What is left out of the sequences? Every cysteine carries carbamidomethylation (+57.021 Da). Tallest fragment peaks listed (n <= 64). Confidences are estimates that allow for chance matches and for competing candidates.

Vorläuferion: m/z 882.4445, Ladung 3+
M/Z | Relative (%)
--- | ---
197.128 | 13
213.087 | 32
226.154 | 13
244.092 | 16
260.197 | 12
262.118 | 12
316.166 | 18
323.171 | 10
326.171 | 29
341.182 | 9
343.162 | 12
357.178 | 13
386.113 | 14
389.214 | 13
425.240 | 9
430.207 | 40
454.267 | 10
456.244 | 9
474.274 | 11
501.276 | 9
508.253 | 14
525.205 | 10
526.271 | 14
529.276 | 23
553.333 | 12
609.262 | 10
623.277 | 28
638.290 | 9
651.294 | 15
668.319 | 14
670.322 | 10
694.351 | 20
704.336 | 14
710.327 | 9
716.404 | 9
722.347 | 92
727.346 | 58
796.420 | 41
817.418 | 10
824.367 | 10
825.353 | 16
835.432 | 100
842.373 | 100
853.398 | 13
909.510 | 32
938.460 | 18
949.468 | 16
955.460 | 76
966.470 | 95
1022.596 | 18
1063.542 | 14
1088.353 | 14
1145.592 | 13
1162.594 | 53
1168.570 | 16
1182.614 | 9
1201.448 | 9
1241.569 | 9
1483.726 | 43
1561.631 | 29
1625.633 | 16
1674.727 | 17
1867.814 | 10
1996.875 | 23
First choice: LAGHEDVIMPVPAFNVIN(+0.98)GGSHAGNK (99%)
Modifications: deamidation on N18 | Molecular formula: C116H181N33O36S | Calculated monoisotopic mass: 2644.3068 Da | Precursor mass error: +1.9 ppm | Explained intensity: 62% | Cleavages seen: 13 of 25 | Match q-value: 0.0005 | Protein: Enolase (ENO, Q27877) | Residues: 137-162 | Measured neutral mass: 2644.312 Da
Labelled peaks: 197.128 [internal PV], 262.118 [internal FN], 316.166 [internal PAF], 343.162 [internal IN(+0.98)GG], 389.214 [y4], 430.207 [internal PAFN], 474.274 [internal FNVI], 508.253 [b5], 526.271 [y5], 529.276 [internal PAFNV], 623.277 [b6], 670.322 [y7], 694.351 [a7], 704.336 [b7-H2O], 710.327 [y8-NH3], 722.347 [b7], 727.346 [y8], 817.418 [b8-H2O], 824.367 [y9-H2O], 825.353 [y9-NH3], 835.432 [b8], 842.373 [y9], 955.460 [y10], 966.470 [b9], 1162.594 [b11], 1168.570 [y12], 1483.726 [y15]

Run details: Sample species: Schistosoma mansoni. Experimental condition: material: male head; time: adult, 45 days after mouse infection; sex: male. Digestion: trypsin.